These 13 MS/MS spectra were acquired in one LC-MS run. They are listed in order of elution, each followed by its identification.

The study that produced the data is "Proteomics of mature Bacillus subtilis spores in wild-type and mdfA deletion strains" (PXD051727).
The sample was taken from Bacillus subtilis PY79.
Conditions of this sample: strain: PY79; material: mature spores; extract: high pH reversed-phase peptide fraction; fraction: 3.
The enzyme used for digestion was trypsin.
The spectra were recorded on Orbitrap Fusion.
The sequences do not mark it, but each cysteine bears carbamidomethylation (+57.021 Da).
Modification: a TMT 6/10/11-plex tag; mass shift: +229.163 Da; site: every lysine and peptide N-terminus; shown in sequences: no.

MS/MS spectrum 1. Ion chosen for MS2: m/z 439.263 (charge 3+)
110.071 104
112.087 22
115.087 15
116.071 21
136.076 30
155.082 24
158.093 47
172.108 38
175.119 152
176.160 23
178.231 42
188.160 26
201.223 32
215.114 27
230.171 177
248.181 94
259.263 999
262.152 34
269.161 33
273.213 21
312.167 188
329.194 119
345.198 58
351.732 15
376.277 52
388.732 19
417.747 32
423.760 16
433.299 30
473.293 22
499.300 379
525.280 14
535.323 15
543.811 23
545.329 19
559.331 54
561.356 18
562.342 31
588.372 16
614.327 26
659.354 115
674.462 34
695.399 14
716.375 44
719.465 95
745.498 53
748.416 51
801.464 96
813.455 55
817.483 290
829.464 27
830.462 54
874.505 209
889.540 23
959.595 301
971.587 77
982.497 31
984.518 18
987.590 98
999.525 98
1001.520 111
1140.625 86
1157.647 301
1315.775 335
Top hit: DKDGIPGR (very high)
Modified residues: only the fixed ones; Formula: C51[13C]8H100N14[15N]2O17; Organism: Bacillus subtilis
Fragment assignments:
112.087	imm(R-NH3)
158.093	y1-NH3
175.119	y1
215.114	y2-NH3
230.171	whole tag
312.167	y3-NH3
329.194	y3
345.198	b1
351.732	b2++
499.300	y5
614.327	y6
674.462	a2
817.483	b3
874.505	b4
959.595	a5
971.587	y7
987.590	b5
1315.775	prec

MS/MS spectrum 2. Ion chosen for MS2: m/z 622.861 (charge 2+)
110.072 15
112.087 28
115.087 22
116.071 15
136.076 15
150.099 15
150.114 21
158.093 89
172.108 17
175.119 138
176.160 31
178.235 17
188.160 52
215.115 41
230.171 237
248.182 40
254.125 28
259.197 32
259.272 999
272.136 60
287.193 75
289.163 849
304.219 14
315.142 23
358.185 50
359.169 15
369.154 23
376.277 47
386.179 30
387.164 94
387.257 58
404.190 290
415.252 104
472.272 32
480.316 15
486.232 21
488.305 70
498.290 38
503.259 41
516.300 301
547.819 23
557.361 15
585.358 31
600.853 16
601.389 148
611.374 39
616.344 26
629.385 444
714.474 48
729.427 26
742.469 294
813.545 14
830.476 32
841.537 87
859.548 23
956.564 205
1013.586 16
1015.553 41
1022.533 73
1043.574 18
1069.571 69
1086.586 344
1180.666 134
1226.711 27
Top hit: GQTIIVDGGR (very high)
Modified residues: only the fixed ones; Formula: C50[13C]4H94N15[15N]O17; Organism: Bacillus subtilis
Fragment assignments:
112.087	imm(R-NH3)
158.093	y1-NH3
175.119	y1
215.115	y2-NH3
230.171	whole tag
259.197	a1
272.136	y3-NH3
287.193	b1
289.163	y3
386.179	y4-H2O
387.164	y4-NH3
387.257	a2
404.190	y4
415.252	b2
486.232	y5-NH3
488.305	a3
498.290	b3-H2O
503.259	y5
516.300	b3
601.389	a4
611.374	b4-H2O
616.344	y6
629.385	b4
714.474	a5
729.427	y7
742.469	b5
813.545	a6
830.476	y8
841.537	b6
956.564	b7
1013.586	b8

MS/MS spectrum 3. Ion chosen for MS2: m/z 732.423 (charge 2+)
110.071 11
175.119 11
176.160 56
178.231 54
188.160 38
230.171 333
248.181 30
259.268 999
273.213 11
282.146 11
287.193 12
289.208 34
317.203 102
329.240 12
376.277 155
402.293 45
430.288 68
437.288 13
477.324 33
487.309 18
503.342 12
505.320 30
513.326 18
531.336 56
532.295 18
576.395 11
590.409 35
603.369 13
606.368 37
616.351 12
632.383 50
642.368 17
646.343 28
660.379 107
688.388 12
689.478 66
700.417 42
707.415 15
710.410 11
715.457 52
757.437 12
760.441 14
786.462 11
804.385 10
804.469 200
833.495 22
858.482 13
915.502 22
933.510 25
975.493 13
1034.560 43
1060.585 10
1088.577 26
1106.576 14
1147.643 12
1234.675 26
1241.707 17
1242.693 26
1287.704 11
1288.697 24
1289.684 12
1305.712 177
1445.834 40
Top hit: SLTEPTTEK (very high)
Modified residues: only the fixed ones; Formula: C58[13C]8H112N12[15N]2O22; Organism: Bacillus subtilis
Fragment assignments:
230.171	whole tag
289.208	a1
317.203	b1
376.277	y1
402.293	a2
430.288	b2
487.309	y2-H2O
503.342	a3
505.320	y2
513.326	b3-H2O
531.336	b3
606.368	y3
632.383	a4
642.368	b4-H2O
660.379	b4
707.415	y4
757.437	b5
786.462	y5-H2O
804.469	y5
858.482	b6
915.502	y6-H2O
933.510	y6
1034.560	y7
1088.577	b8
1147.643	y8

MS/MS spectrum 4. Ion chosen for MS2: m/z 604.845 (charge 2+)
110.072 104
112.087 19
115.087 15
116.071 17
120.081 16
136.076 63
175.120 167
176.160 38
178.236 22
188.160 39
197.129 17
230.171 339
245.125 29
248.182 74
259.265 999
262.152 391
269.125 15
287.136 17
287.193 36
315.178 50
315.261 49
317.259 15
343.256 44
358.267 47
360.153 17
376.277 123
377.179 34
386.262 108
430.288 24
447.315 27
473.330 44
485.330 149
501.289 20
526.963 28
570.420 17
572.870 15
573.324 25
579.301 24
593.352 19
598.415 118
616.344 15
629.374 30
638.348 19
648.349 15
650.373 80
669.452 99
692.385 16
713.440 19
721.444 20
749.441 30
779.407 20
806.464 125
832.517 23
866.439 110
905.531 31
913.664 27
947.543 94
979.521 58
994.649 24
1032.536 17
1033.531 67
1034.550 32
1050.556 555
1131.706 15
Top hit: GVVIAYDSR (very high)
Modified residues: only the fixed ones; Formula: C51[13C]4H90N13[15N]O16; Organism: Bacillus subtilis
Fragment assignments:
112.087	imm(R-NH3)
136.076	imm(Y)
175.120	y1
230.171	whole tag
245.125	y2-NH3
262.152	y2
287.193	b1
358.267	a2
360.153	y3-NH3
377.179	y3
386.262	b2
485.330	b3
570.420	a4
598.415	b4
669.452	b5
832.517	b6
947.543	b7

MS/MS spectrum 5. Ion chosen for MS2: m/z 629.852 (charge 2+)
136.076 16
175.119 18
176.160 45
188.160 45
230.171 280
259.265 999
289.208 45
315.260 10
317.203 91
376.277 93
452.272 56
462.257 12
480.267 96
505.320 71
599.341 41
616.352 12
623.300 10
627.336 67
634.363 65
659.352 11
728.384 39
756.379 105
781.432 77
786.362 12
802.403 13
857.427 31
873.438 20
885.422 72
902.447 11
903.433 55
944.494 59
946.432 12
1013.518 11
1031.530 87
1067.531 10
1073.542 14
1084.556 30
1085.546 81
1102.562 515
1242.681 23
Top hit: YSYGTAIVR (high)
Modified residues: only the fixed ones; Formula: C55[13C]4H92N13[15N]O16; Organism: Bacillus subtilis
Fragment assignments:
136.076	imm(Y)
175.119	y1
230.171	whole tag
452.272	a2
462.257	b2-H2O
480.267	b2
599.341	y6-NH3

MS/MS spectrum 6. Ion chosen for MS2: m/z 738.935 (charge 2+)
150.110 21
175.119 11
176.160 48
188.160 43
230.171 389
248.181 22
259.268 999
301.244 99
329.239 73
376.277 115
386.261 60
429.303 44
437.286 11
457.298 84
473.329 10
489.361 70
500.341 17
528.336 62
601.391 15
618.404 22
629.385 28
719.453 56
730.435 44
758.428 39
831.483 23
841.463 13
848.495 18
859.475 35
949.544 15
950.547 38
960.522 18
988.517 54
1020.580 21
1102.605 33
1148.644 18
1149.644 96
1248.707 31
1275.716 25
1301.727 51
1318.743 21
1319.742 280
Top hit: VGAATETELK (very high)
Modified residues: only the fixed ones; Formula: C59[13C]8H115N13[15N]2O21; Organism: Bacillus subtilis
Fragment assignments:
230.171	whole tag
301.244	a1
329.239	b1
376.277	y1
386.261	b2
429.303	a3
457.298	b3
489.361	y2
500.341	a4
528.336	b4
601.391	a5
618.404	y3
629.385	b5
719.453	y4
730.435	a6
758.428	b6
831.483	a7
841.463	b7-H2O
848.495	y5
859.475	b7
949.544	y6
960.522	a8
988.517	b8
1020.580	y7
1148.644	y9

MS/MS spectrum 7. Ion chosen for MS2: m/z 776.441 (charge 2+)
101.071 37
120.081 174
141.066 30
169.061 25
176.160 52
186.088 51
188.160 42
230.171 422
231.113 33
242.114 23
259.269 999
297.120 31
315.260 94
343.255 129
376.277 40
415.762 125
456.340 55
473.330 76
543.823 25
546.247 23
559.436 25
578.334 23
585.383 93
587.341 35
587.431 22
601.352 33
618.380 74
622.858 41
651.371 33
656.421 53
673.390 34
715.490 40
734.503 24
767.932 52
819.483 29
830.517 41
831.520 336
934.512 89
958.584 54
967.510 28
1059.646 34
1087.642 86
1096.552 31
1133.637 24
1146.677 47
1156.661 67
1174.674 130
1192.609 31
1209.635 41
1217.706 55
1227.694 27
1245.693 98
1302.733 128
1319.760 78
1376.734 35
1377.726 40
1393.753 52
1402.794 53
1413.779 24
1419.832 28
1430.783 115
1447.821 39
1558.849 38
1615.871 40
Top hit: IIEAYDKQN (very high)
Modified residues: only the fixed ones; Formula: C64[13C]8H116N14[15N]2O21; Organism: Bacillus subtilis
Fragment assignments:
101.071	imm(Q)
230.171	whole tag
315.260	a1
343.255	b1
456.340	b2
585.383	b3
601.352	y3-NH3
618.380	y3
656.421	b4
767.932	prec-NH3++
819.483	b5
934.512	b6
967.510	y6
1096.552	y7
1192.609	y8-NH3
1209.635	y8
1402.794	b8-NH3
1419.832	b8

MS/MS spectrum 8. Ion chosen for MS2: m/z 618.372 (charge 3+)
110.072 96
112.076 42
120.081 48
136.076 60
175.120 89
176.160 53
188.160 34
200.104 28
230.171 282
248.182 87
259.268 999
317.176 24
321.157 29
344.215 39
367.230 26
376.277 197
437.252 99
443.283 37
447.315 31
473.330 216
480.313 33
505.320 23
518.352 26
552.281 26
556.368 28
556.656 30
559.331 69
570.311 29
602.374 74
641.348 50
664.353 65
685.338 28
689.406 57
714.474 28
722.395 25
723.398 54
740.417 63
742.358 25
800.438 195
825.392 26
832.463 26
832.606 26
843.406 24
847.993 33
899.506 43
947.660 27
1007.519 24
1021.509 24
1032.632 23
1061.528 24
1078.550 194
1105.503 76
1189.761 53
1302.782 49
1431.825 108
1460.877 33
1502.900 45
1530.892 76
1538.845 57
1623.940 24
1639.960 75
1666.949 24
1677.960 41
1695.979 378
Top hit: YGVDVEEVKK (high)
Modified residues: only the fixed ones; Formula: C76[13C]12H144N15[15N]3O24; Organism: Bacillus subtilis
Fragment assignments:
136.076	imm(Y)
230.171	whole tag
376.277	y1
664.353	b4
832.606	y3
1021.509	b7
1189.761	y6
1460.877	y9
Looks chimeric with: NVLEDVYR (2+, m/z 618.84): y1 175.120, y3 437.252, b2 443.283, y4 552.281, b3 556.368, b5 800.438, b6 899.506

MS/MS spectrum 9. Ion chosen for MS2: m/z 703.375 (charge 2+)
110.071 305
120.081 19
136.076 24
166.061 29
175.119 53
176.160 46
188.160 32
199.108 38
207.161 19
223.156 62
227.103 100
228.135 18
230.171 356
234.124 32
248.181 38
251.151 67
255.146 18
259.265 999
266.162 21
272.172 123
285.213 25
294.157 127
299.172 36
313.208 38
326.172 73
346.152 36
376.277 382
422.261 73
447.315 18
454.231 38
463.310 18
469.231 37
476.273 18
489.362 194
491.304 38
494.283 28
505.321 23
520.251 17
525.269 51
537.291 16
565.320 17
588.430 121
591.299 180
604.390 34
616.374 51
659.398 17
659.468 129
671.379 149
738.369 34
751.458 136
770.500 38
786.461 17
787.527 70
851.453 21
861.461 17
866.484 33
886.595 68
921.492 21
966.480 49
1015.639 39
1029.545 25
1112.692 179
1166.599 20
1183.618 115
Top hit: M(ox)YDFLDK (high)
Modified residues: oxidation on M1; Formula: C59[13C]8H102N10[15N]2O18S; Organism: Bacillus subtilis
Fragment assignments:
120.081	imm(F)
136.076	imm(Y)
230.171	whole tag
376.277	y1
476.273	b2-CH4SO
491.304	y2
591.299	b3-CH4SO
604.390	y3
671.379	prec-CH4SO++
738.369	b4-CH4SO
751.458	y4
851.453	b5-CH4SO
866.484	y5
966.480	b6-CH4SO
1029.545	y6

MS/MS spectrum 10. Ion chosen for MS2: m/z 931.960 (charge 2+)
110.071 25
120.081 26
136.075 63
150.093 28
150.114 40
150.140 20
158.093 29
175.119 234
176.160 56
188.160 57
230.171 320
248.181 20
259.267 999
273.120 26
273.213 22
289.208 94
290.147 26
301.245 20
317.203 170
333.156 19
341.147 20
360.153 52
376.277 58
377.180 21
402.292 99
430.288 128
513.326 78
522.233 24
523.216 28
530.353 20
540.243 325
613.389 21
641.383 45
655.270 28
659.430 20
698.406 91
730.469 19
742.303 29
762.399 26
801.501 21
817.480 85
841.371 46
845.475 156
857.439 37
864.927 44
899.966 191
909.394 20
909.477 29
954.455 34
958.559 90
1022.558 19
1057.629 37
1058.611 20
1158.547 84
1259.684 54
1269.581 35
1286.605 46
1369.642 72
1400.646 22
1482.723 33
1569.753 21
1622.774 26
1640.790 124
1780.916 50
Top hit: SLM(ox)QGFIVSDYSDR (very high)
Modified residues: oxidation on M3; Formula: C78[13C]4H128N19[15N]O27S; Organism: Bacillus subtilis
Fragment assignments:
120.081	imm(F)
136.075	imm(Y)
158.093	y1-NH3
175.119	y1
230.171	whole tag
273.120	y2-NH3
289.208	a1
290.147	y2
317.203	b1
333.156	QGF internal
360.153	y3-NH3
377.180	y3
402.292	a2
430.288	b2
513.326	b3-CH4SO
522.233	y4-H2O
523.216	y4-NH3
540.243	y4
641.383	b4-CH4SO
655.270	y5
698.406	b5-CH4SO
742.303	y6
762.399	b5
841.371	y7
845.475	b6-CH4SO
899.966	prec-CH4SO++
909.477	b6
954.455	y8
958.559	b7-CH4SO
1022.558	b7
1057.629	b8-CH4SO
1158.547	y10
1259.684	b10-CH4SO
1269.581	y11-NH3
1286.605	y11
1369.642	y12-CH4SO
1482.723	y13-CH4SO

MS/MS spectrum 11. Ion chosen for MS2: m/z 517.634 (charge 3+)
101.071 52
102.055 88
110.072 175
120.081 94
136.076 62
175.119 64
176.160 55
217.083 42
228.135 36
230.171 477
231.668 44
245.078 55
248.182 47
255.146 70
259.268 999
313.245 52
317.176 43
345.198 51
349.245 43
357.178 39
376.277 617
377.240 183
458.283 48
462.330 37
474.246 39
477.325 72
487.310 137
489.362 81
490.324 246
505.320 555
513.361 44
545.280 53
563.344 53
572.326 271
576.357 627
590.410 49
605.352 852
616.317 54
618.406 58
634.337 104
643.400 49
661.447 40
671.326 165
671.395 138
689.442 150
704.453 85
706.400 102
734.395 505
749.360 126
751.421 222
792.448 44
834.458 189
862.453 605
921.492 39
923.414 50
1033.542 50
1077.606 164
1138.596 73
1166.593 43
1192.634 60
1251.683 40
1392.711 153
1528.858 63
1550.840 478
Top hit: FIDEQLAEK (very high)
Modified residues: only the fixed ones; Formula: C65[13C]8H117N13[15N]2O21; Organism: Bacillus subtilis
Fragment assignments:
101.071	imm(Q)
102.055	imm(E)
120.081	imm(F)
217.083	DE-CO internal
230.171	whole tag
245.078	DE internal
349.245	a1
376.277	y1
377.240	b1
462.330	a2
487.310	y2-H2O
490.324	b2
505.320	y2
576.357	y3
605.352	b3
689.442	y4
706.400	a4
734.395	b4
834.458	a5
862.453	b5

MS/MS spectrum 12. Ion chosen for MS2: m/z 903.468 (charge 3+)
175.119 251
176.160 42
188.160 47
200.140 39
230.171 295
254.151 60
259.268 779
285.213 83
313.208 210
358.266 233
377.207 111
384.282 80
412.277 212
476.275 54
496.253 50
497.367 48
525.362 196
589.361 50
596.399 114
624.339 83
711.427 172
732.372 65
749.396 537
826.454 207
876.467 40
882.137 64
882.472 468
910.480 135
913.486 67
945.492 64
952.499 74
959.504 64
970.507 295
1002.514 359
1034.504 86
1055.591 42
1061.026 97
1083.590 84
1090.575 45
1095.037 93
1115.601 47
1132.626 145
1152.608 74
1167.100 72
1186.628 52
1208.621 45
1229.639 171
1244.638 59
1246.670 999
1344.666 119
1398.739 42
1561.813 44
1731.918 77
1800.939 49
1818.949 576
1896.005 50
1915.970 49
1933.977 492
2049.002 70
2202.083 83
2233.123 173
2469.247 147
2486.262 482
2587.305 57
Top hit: M(ox)VIADDSGLSIDNLGGRPGVYSAR (very high)
Modified residues: oxidation on M1; Formula: C112[13C]4H191N32[15N]O39S; Organism: Bacillus subtilis
Fragment assignments:
175.119	y1
230.171	whole tag
254.151	PGV internal
377.207	b1
412.277	b2-CH4SO
476.275	b2
496.253	y4
525.362	b3-CH4SO
589.361	b3
596.399	b4-CH4SO
711.427	b5-CH4SO
732.372	y7-NH3
749.396	y7
826.454	b6-CH4SO
882.137	prec-CH4SO+++
913.486	b7-CH4SO
945.492	y9-NH3
970.507	b8-CH4SO
1002.514	y10-NH3
1034.504	b8
1083.590	b9-CH4SO
1115.601	y11-NH3
1132.626	y11
1229.639	y12-NH3
1246.670	y12
1344.666	y13-NH3
1398.739	b12-CH4SO
1561.813	y15
1731.918	y17
1800.939	y18-H2O
1818.949	y18
1896.005	b17-CH4SO
1915.970	y19-H2O
1933.977	y19
2049.002	y20
2233.123	y22

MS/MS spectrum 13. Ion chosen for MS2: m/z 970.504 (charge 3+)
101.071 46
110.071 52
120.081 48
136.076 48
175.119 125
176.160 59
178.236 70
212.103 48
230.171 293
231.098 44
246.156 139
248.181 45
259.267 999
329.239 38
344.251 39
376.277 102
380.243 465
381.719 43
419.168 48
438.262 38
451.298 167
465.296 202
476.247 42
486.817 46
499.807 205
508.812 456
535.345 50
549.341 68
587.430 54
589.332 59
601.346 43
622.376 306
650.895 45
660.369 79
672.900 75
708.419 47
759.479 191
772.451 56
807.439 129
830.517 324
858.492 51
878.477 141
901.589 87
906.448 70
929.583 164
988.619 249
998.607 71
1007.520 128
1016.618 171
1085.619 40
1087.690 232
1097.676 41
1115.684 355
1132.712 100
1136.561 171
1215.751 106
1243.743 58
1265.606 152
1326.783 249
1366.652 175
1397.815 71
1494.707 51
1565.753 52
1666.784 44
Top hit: KGDAVSVQTAQTEEEAFALTEAR (high)
Modified residues: only the fixed ones; Formula: C119[13C]8H207N31[15N]2O44; Organism: Bacillus subtilis
Fragment assignments:
101.071	imm(Q)
120.081	imm(F)
175.119	y1
230.171	whole tag
231.098	TE internal
246.156	y2
380.243	b3++
465.296	b5++
476.247	y4
499.807	b6-H2O++
508.812	b6++
549.341	b7-H2O++
587.430	b1
589.332	y5
622.376	b8++
660.369	y6
672.900	b9++
708.419	b10++
759.479	b3
772.451	b11++
807.439	y7
830.517	b4
878.477	y8
901.589	a5
929.583	b5
988.619	a6
998.607	b6-H2O
1007.520	y9
1016.618	b6
1087.690	a7
1097.676	b7-H2O
1115.684	b7
1136.561	y10
1215.751	a8
1243.743	b8
1265.606	y11
1326.783	b9-H2O
1366.652	y12
1397.815	b10-H2O
1494.707	y13
1565.753	y14
1666.784	y15